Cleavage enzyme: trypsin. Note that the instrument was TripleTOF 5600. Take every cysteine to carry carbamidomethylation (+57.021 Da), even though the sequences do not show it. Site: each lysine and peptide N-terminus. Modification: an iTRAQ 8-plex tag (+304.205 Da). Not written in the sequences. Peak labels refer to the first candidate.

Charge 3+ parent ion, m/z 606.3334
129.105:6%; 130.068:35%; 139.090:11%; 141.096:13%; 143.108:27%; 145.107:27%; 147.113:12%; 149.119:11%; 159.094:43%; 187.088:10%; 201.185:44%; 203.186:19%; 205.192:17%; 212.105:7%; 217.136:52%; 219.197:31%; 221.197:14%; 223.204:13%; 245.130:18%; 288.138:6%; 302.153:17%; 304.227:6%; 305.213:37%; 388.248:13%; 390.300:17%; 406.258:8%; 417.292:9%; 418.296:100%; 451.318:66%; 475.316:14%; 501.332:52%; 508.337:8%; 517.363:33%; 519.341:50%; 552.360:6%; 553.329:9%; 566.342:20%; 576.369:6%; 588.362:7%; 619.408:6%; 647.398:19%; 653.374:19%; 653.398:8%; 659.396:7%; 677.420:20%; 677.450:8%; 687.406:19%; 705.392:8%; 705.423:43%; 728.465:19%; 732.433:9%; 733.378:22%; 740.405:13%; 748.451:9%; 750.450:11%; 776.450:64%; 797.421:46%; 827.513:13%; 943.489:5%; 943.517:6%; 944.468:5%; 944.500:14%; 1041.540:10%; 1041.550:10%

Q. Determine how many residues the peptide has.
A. Residues: 11.

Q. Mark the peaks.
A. 451.318 y1 +K; 566.342 y2 +D; 653.374 y3 +S; 740.405 y4 +S; 797.421 y5 +G; 944.500 y6 +F; 1041.550 y7 +P; 418.296 b1 +I; 519.341 b2 +T; 705.423 b3 +W; 776.450 b4 +A; 501.332 b2-18; 687.406 b3-18; 390.300 a1; 677.420 a3; 159.094 imm. W; 305.213 whole tag

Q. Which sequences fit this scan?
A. {"ITWAPFGSSDK": "99%"}

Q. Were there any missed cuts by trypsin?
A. None were missed.